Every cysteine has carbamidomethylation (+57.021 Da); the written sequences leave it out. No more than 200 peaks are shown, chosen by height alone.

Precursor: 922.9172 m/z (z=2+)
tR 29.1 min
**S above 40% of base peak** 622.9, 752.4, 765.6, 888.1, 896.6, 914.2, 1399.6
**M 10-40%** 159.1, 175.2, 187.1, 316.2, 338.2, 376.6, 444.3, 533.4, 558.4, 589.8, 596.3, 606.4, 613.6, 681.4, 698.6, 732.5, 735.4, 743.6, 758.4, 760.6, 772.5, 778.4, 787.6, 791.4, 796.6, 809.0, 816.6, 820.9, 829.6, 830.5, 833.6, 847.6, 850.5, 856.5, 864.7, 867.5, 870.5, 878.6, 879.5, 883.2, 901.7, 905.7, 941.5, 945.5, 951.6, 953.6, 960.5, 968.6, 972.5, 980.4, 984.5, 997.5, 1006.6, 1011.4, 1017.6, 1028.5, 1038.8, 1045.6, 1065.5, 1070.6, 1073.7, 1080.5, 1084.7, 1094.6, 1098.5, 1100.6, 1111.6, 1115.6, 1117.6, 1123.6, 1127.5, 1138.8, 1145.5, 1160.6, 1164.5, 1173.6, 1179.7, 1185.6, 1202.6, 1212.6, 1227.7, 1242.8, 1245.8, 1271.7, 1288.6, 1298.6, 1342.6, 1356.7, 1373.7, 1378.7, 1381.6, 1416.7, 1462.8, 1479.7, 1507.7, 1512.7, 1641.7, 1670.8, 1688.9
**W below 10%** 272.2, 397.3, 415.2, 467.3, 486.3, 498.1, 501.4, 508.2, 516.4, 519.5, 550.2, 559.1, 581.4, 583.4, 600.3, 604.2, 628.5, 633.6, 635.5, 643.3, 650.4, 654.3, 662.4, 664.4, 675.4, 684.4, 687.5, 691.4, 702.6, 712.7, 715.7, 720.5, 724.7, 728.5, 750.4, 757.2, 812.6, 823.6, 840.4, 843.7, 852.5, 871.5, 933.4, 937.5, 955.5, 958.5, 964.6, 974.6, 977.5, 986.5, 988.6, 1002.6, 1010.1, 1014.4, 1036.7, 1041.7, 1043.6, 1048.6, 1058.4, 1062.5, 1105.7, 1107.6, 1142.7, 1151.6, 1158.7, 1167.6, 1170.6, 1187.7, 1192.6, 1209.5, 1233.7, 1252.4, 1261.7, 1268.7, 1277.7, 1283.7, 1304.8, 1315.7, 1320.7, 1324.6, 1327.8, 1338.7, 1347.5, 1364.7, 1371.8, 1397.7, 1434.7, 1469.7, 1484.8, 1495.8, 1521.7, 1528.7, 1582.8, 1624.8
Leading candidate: SVEIGDETFDEREYR
Estimated probability: 0.99
Modified residues: none | Elemental formula: C78H117N21O31 | Calculated mass: 1843.8224 Da | Share of listed intensity explained: 26% | Bond coverage: 12 of 14 | Order taken from the database: S1-V2, E11-R12
Peak assignments:
mz,ion
159.1,a2
175.2,y1
187.1,b2
316.2,b3
338.2,y2
467.3,y3
486.3,b5
583.4,b6-H2O
622.9,y9^2
752.4,y5
765.6,y12^2
867.5,y6
914.2,p-H2O^2
960.5,b9-H2O
997.5,y7-NH3
1014.4,y7
1098.5,y8-NH3
1115.6,y8
1342.6,y10-NH3
1378.7,b12
1399.6,y11-NH3
1416.7,y11
1507.7,b13
1512.7,y12-NH3
1641.7,y13-NH3
1670.8,b14

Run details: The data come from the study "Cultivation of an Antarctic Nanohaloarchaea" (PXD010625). Recorded for this sample: run type: fraction series; organism: Candidatus Nanohaloarchaeum antarcticus with Halorubrum lacusprofundi (enrichment co-culture); material: cells (whole cell protein extract); extract: SDS-PAGE gel slice, in-gel trypsin digest; fraction: gel slice below 52 kDa. The peptides result from digestion with trypsin. Data were collected on Orbitrap Fusion Lumos. Fragment m/z values are accurate only to about 0.5.